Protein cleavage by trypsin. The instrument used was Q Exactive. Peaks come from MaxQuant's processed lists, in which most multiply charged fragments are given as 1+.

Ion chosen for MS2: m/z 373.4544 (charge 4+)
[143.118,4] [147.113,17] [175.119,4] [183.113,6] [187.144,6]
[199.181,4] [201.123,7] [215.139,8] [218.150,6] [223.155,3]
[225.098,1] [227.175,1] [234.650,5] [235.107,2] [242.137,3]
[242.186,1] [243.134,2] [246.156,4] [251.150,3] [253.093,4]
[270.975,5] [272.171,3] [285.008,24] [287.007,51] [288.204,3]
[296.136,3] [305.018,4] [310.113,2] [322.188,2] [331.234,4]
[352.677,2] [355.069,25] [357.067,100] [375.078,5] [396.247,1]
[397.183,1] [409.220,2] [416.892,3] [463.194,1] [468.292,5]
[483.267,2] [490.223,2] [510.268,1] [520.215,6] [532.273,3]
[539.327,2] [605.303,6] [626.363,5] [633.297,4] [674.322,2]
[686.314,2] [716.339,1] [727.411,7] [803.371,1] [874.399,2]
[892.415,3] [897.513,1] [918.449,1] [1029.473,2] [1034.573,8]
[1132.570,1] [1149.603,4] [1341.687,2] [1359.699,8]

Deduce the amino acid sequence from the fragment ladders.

The precursor at m/z 373.4544, charge 4+, has a neutral mass of 1489.788 Da.

In the y series, reading runs from the C-terminus and begins at water plus a proton (19.018):
y1 147.113: +128.095 = K
y2 218.150: +71.037 = A
y3 331.234: +113.084 = L/I
y4 468.292: +137.058 = H
y5 539.327: +71.035 = A
y6 626.363: +87.036 = S
y7 727.411: +101.048 = T
y9 897.513: +170.102 = a gap that could be A + V, or G + L/I
y10 1034.573: +137.060 = H
y11 1149.603: +115.030 = D
Between the last y ion and the whole peptide (MH+): 341.19 = residues not identified by this step

Sequence with mass gaps: [gap 341.19]DH[gap 170.102]TSAHLAK. Leu and Ile weigh the same, so both are written L.

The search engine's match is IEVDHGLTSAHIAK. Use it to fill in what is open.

341.19 Da is IEV, whose residues add up to 341.195.
170.102 Da is GL, whose residues add up to 170.106.
The whole peptide comes to 1489.789 Da, against 1489.788 measured.

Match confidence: firm, 99%
Marked peaks:
147.113  y1
201.123  y2-17
215.139  a2
218.150  y2
234.650  y4^2
243.134  b2
296.136  SAH internal
310.113  DHG internal
322.188  AHI internal
331.234  y3
397.183  TSAH internal
409.220  HGLT internal
416.892  y12^3
468.292  y4
539.327  y5
626.363  y6
633.297  b6-18
727.411  y7
897.513  y9
1034.573  y10
1132.570  y11-17
1149.603  y11
1359.699  y13-18